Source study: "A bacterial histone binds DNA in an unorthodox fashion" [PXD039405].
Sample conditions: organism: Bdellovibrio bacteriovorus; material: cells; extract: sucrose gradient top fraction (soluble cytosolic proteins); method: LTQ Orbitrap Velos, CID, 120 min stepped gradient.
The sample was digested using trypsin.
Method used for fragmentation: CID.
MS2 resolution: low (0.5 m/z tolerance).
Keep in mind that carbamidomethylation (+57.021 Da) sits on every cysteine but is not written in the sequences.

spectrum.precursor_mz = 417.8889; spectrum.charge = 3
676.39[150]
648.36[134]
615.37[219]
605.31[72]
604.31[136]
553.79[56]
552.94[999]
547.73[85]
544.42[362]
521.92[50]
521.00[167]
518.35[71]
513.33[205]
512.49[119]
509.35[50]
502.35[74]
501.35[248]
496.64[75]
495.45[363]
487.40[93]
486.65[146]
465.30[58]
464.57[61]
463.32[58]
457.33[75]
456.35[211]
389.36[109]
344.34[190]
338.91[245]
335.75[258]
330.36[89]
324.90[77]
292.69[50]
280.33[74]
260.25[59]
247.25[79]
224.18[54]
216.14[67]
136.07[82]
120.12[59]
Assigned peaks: 260.25 y2+, 501.35 y4+, 648.36 y5+, 324.90 y5++, 495.45 y8++, 552.94 y9++, 604.31 b5+, 502.35 y4+ isotope, 605.31 b5+ isotope
Interpretation: FDRGQM(+15.99)IQLK - 99%
Modifications: oxidation on M6 | Chemical formula: C54H90N16O16S | Intensity explained: 37% | Cleavages seen: 5 of 9